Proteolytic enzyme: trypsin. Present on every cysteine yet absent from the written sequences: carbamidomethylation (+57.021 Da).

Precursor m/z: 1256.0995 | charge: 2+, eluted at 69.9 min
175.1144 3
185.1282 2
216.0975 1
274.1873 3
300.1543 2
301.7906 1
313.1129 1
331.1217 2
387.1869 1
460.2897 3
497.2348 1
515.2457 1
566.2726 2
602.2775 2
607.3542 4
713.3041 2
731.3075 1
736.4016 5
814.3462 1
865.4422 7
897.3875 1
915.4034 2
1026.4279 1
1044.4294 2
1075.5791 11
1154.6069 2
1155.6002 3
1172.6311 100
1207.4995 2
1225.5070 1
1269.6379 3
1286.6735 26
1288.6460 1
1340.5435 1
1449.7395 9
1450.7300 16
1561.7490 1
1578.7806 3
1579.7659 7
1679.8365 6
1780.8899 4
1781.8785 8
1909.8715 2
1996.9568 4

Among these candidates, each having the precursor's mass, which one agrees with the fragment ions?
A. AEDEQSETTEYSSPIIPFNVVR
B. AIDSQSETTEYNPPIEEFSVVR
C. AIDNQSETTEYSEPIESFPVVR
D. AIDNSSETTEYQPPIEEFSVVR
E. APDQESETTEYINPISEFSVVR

Best fit: B

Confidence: near certain
Annotation: 185.1282 is b2 | 216.0975 is int(SQ) | 274.1873 is y2 | 300.1543 is b3 | 387.1869 is b4 | 460.2897 is y4 | 497.2348 is b5-18 | 515.2457 is b5 | 602.2775 is b6 | 607.3542 is y5 | 713.3041 is b7-18 | 736.4016 is y6 | 865.4422 is y7 | 915.4034 is b9-18 | 1075.5791 is y9 | 1155.6002 is y10-17 | 1172.6311 is y10 | 1207.4995 is b11-18 | 1269.6379 is y11-17 | 1286.6735 is y11 | 1449.7395 is y12 | 1561.7490 is y13-17 | 1578.7806 is y13 | 1679.8365 is y14 | 1780.8899 is y15 | 1996.9568 is y17